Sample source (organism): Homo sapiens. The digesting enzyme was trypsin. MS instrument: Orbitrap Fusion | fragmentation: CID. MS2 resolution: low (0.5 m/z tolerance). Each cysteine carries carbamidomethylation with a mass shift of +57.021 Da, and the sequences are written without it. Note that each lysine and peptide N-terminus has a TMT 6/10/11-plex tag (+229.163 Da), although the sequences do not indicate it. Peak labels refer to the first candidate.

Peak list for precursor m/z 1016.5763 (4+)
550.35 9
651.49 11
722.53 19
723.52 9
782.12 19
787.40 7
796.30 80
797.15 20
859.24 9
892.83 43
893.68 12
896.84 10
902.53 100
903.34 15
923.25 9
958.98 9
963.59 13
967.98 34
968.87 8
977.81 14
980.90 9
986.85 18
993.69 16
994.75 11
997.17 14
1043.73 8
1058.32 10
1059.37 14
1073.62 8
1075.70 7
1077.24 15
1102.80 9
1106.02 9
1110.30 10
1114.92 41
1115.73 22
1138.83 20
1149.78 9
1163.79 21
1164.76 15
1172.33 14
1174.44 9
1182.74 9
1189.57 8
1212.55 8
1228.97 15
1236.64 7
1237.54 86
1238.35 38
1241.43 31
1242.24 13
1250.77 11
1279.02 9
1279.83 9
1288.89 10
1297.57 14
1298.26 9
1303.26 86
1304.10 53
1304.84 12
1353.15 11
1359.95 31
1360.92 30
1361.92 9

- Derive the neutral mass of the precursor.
  The m/z less the proton mass (1.00728), all multiplied by 4, is 4062.276 Da.

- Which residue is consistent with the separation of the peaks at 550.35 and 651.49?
  The spacing comes out at 101.14. That corresponds to threonine (T), residue mass 101.05.

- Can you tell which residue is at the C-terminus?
  Lysine (K)

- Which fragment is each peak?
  {"y3 +SSK": 550.35, "y4 +T": 651.49, "y5 +A": 722.53, "y8 +TGL": 993.69, "y10 +GL": 1163.79, "y12 +PV": 1359.95, "y13^2 +K": 859.24, "y14^2 +Q": 923.25, "y17^2 +SAN": 1059.37, "y18^2 +S": 1102.80, "y21^2 +PAT": 1237.54, "y31^3": 1241.43, "b8": 1075.70, "b11^2 +TGK": 796.30, "b18^2": 1110.30, "b19^2 +Q": 1174.44, "b20^2 +K": 1353.15, "b20^3": 902.53, "b22^3 +PV": 967.98, "b27^3": 1114.92, "y5 isotope": 723.52, "y8 isotope": 994.75, "y10 isotope": 1164.76, "y12 isotope": 1360.92}

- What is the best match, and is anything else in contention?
  LSSTTQNNTGKPATSSANQKPVGLTGLATSSK
Certainty: very strong, 99%
Could also be: -